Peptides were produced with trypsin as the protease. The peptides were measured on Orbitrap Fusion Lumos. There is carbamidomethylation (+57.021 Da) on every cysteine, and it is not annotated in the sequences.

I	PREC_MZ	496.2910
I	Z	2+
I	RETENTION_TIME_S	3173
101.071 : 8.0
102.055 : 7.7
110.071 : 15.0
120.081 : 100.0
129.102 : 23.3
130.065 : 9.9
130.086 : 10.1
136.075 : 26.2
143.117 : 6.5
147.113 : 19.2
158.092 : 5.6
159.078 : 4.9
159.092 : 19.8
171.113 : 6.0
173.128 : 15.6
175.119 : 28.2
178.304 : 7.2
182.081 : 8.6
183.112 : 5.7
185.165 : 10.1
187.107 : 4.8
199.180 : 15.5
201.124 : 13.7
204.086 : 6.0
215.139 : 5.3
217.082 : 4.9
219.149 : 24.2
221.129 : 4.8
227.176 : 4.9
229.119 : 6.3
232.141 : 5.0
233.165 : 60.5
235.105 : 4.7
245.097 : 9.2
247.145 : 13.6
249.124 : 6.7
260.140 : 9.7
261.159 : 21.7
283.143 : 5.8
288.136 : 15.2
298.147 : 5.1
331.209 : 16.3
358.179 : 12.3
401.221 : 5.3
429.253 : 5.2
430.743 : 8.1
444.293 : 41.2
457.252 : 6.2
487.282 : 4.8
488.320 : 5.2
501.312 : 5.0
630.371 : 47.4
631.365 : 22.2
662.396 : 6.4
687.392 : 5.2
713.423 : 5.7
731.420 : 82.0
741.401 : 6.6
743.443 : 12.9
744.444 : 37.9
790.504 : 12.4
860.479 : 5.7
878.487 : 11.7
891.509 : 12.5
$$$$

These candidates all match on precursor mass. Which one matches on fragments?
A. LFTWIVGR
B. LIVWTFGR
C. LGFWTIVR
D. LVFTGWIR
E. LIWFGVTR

A: LFTWIVGR. A count of matched b and y ions gives 8 for A, 4 for B, 4 for C, 2 for D and 3 for E.

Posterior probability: 99%
Peak assignments: 120.081 -> F immonium | 158.092 -> y(1)-NH3 | 159.092 -> W immonium | 175.119 -> y(1) | 221.129 -> internal FT-CO | 232.141 -> y(2) | 233.165 -> a(2) | 249.124 -> internal FT | 260.140 -> internal TW-CO | 261.159 -> b(2) | 288.136 -> internal TW | 331.209 -> y(3) | 401.221 -> internal TWI | 430.743 -> y(7)-H2O²⁺ | 444.293 -> y(4) | 487.282 -> precursor-H2O²⁺ | 630.371 -> y(5) | 731.420 -> y(6) | 860.479 -> y(7)-H2O | 878.487 -> y(7)